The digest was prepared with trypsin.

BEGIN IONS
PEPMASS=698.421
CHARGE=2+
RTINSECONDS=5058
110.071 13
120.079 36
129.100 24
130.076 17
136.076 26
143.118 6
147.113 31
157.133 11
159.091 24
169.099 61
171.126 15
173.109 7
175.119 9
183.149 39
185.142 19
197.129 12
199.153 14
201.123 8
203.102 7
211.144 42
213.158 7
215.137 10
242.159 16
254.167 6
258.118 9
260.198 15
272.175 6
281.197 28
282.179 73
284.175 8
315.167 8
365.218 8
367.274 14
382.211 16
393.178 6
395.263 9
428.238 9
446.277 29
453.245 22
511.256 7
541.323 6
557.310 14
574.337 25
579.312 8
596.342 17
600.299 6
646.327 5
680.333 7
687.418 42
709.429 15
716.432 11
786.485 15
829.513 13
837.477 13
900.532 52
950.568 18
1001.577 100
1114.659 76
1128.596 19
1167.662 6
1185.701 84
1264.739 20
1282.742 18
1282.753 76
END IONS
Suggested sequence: LPALTNVLQWLK (prob. 99%)
PTMs: none
Formula: C67H110N16O16
Theoretical neutral mass: 1394.8286 Da
Cleavages seen: 11 of 11
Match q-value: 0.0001
Measured neutral mass: 1394.827 Da
Stretches of unproven order: none
Fragment annotation: y1 at 147.113, immonium W at 159.091, internal PA at 169.099, a2 at 183.149, internal LT-18 at 197.129, b2 at 211.144, internal VL at 213.158, internal LT at 215.137, y2 at 260.198, b3 at 282.179, internal TNV at 315.167, b4 at 395.263, y3 at 446.277, y4-17 at 557.310, y4 at 574.337, internal PALTNV at 596.342, y5 at 687.418, b7 at 709.429, y6 at 786.485, y7 at 900.532, b9 at 950.568, y8 at 1001.577, y9 at 1114.659, y10 at 1185.701, y11-18 at 1264.739, y11 at 1282.753